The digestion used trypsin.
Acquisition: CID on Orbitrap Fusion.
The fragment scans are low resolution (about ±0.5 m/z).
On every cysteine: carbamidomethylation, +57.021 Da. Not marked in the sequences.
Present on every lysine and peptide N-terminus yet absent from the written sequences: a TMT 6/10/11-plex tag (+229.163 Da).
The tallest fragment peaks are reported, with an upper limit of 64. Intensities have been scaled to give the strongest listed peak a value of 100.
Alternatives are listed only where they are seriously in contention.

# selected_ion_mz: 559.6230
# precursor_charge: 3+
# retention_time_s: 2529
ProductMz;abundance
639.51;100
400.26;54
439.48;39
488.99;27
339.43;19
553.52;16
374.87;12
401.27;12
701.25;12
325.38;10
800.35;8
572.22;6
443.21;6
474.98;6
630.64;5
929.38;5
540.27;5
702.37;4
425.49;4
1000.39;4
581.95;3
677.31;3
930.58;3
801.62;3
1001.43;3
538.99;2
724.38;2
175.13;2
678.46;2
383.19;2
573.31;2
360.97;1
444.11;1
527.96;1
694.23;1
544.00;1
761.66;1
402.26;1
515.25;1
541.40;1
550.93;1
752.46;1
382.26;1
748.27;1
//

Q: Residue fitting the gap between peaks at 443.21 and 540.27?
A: A difference of 97.06 is observed; it matches proline (P), residue mass 97.05.

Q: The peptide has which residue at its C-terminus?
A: It is arginine (R).

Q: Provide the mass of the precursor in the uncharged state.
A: 1675.847 Da, calculated as (m/z − 1.00728) × 3.

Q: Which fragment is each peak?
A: 400.26 [y(3) +PQR] | 572.22 [y(5) +GD] | 701.25 [y(6) +E] | 800.35 [y(7) +V] | 929.38 [y(8) +E] | 1000.39 [y(9) +A] | 443.21 [b(3) +GVG] | 540.27 [b(4) +P] | 677.31 [b(5) +H] | 339.43 [b(5)²⁺] | 374.87 [b(6)²⁺ +A] | 439.48 [b(7)²⁺ +E] | 488.99 [b(8)²⁺ +V] | 581.95 [b(10)²⁺ +EG] | 639.51 [b(11)²⁺ +D] | 401.27 [y(3) isotope] | 444.11 [b(3) isotope] | 541.40 [b(4) isotope] | 573.31 [y(5) isotope] | 678.46 [b(5) isotope] | 702.37 [y(6) isotope] | 930.58 [y(8) isotope] | 1001.43 [y(9) isotope]

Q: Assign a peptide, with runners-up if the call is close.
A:
1. GVGPHAEVEGDPQR, probability 99%

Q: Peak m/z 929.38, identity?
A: The peak at m/z 929.38 is assigned to y(8), which represents the last 8 residues (EVEGDPQR), charge 1+.

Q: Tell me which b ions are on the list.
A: b3, b4, b5, b6, b7, b8, b10 and b11.

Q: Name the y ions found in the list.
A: y3, y5, y6, y7, y8 and y9.

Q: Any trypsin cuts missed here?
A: No.